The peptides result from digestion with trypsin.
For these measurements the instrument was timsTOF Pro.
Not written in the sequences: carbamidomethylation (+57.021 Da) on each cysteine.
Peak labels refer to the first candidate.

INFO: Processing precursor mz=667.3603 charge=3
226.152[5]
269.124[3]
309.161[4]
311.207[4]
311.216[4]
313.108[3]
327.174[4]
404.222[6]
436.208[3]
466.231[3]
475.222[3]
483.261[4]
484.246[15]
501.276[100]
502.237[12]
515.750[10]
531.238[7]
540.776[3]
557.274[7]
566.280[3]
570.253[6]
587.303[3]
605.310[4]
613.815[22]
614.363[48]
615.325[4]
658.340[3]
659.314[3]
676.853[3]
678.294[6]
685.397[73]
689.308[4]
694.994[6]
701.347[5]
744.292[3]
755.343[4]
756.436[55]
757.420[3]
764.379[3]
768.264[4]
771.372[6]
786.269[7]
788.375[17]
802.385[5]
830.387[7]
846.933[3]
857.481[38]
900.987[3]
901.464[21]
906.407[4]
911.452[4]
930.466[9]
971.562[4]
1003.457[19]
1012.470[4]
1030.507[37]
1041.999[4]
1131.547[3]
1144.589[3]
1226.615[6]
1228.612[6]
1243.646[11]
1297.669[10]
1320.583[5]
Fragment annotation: y3 404.222, y4 501.276, y5 614.363, y6 685.397, y7 756.436, y8 857.481, b5 531.238, b7 788.375, b8 901.464, b9 1030.507, b9^2+ 515.750, b12^2+ 658.340, y4-H2O 483.261, y4-NH3 484.246, b11-H2O 1226.615, b11-H2O^2+ 613.815, b12-H2O 1297.669
Candidates, best first: {"VTNSEKEIELTAALPTQR": "tentative", "VTNSEKEIEITAALPTQR": "tentative"}
Mass alone cannot separate the I and L versions.
Observed mass: 1999.059 Da